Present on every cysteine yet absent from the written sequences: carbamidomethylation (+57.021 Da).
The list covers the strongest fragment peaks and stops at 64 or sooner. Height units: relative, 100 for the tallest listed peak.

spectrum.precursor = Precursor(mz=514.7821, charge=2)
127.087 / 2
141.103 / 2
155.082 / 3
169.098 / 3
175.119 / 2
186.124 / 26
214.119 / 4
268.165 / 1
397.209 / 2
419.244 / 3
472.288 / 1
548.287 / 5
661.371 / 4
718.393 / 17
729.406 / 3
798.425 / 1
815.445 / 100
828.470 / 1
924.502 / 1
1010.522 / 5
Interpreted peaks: 175.119 -> y1 | 419.244 -> y3 | 548.287 -> y4 | 661.371 -> y5 | 718.393 -> y6 | 815.445 -> y7 | 214.119 -> b2 | 798.425 -> y7-NH3 | 186.124 -> a2 | 127.087 -> internal-PG-CO | 155.082 -> internal-PG | 268.165 -> internal-PGL | 397.209 -> internal-PGLE
Call: NVPGLEIMR
Conf.: secure
Other candidates: nothing close
Theoretical neutral mass: 1027.5485 Da
Cleavages seen: 6 of 8
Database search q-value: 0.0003
Taxon: Trichoplusia ni
Residues whose order the peaks leave open: N1-V2, I7-M8

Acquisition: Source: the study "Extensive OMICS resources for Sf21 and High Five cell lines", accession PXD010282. Species in the dataset: Spodoptera frugiperda and Trichoplusia ni. Experimental condition: strain: High Five; material: cells; extract: tryptic peptides, high pH reversed-phase prefractionated; method: MaxQuant Andromeda peak list, HCD FTMS. The proteins were cleaved with trypsin. Note that fragments of known charge are reported as if singly charged.